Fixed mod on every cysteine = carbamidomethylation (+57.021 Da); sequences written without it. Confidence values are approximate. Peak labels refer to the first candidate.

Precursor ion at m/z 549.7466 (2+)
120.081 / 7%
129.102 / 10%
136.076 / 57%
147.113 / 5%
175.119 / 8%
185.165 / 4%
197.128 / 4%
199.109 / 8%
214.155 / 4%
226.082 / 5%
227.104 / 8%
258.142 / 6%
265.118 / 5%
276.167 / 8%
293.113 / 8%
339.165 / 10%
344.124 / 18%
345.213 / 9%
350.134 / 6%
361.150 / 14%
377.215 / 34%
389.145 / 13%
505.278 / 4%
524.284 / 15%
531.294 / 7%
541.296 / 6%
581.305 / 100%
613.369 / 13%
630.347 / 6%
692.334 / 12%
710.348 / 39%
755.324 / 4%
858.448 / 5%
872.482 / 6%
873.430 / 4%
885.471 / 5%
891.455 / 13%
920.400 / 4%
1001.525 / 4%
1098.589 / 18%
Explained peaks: 175.119 y1+ +R, 276.167 y2+ +T, 377.215 y3+ +T, 524.284 y4+ +F, 581.305 y5+ +G, 710.348 y6+ +E, 226.082 b2+ +(-17.03)-QN, 389.145 b3+ +Y, 692.334 y6-H2O+, 361.150 a3+, 265.118 internal-YE-CO, 293.113 internal-YE, 350.134 internal-YEG, 120.081 imm F, 136.076 imm Y
Best match: (-17.03)-QNYEGFTTR - 0.99
Formula: C48H67N13O17 | Calculated monoisotopic mass: 1097.4778 Da | Bond coverage: 7 of 8 | Order not shown by the fragments: Q1-N2

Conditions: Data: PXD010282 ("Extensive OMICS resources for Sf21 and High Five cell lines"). Species listed for the study: Spodoptera frugiperda and Trichoplusia ni. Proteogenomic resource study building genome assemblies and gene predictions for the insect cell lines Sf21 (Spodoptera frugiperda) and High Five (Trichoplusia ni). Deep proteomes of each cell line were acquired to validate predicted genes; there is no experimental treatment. Conditions of this sample: strain: High Five; material: cells; extract: tryptic peptides, high pH reversed-phase prefractionated; method: MaxQuant Andromeda peak list, HCD FTMS. Protease for the digest: trypsin. Peaks come from MaxQuant's processed lists, in which most multiply charged fragments are given as 1+.